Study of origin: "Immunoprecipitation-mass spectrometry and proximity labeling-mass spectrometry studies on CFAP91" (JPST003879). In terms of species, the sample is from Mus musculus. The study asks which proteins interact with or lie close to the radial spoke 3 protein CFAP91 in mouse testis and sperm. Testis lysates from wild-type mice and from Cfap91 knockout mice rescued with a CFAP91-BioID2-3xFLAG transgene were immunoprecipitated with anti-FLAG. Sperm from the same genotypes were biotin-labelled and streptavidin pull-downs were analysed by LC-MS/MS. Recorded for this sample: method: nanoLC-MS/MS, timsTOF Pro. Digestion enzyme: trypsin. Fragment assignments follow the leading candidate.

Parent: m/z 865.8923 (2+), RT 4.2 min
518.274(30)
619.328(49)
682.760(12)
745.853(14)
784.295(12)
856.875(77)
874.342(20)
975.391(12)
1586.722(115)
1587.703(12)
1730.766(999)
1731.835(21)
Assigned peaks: [(518.27, "y4"), (619.33, "y5"), (1586.72, "y14"), (874.34, "b8"), (975.39, "b9"), (856.88, "parent-H2O^2+"), (1730.77, "parent")]
Top candidate: [+57.0215]-SPSESAEETHTLEEK
Probability correct: 40%
Observed mass: 1729.770 Da